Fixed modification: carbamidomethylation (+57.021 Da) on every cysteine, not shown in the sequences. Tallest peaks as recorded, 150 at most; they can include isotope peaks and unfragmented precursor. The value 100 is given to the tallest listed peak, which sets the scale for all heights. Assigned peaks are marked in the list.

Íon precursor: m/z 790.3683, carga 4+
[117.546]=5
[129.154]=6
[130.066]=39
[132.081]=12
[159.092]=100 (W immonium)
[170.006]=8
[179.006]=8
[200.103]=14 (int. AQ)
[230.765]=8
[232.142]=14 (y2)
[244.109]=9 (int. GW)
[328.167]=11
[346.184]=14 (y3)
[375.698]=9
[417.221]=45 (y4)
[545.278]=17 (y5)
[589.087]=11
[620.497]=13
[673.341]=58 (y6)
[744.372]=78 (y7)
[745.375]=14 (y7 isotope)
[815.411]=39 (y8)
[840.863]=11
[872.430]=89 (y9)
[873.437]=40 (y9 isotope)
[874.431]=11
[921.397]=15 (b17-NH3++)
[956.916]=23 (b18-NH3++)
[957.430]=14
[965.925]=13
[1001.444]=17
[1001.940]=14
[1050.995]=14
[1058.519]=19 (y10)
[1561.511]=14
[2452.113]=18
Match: QESLGSESEVGWTHMEAAAVWGAAQQANGR with an M+1 precursor
Conf.: 90%
Elemental formula: C133H201N41O47S
Backbone bonds with an ion: 9 of 29
Organism: Homo sapiens
Neutral mass: 3157.444 Da (M+1 peak)

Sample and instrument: Material from Homo sapiens was analysed. The protease here was trypsin. Fragmented by HCD.